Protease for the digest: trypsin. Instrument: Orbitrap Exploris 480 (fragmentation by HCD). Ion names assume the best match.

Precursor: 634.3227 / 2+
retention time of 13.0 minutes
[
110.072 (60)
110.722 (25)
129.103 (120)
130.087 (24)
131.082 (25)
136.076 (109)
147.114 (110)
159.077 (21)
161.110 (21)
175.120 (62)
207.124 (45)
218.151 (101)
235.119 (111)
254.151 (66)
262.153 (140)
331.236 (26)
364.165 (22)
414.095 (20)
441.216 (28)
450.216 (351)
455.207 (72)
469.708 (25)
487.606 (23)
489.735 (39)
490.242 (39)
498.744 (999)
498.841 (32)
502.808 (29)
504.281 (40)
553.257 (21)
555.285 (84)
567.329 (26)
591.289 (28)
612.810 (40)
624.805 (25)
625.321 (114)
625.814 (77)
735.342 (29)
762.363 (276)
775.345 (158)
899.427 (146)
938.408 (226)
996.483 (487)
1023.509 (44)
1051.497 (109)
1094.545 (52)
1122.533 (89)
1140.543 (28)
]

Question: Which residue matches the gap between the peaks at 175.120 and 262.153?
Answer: Gap of 87.033 observed, consistent with residue mass 87.032 for serine (S).

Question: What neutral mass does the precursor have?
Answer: 1266.631 Da; that is (m/z − 1.00728) times 2.

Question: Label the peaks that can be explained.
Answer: 175.120 (y1 +R), 262.153 (y2 +S), 504.281 (y4 +LE), 762.363 (y6 +EE), 899.427 (y7 +H), 450.216 (y7++), 996.483 (y8 +P), 498.744 (y8++), 555.285 (y9++ +L), 159.077 (b2 +AS), 441.216 (y7-H2O++), 489.735 (y8-H2O++), 254.151 (b3-H2O), 131.082 (a2), 625.321 (precursor-H2O++), 625.814 (precursor-NH3++), 207.124 (internal PH-CO), 235.119 (internal PH), 364.165 (internal PHE), 110.072 (immonium H)

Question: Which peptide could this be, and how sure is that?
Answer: {"ASLPHEELESR": "secure"}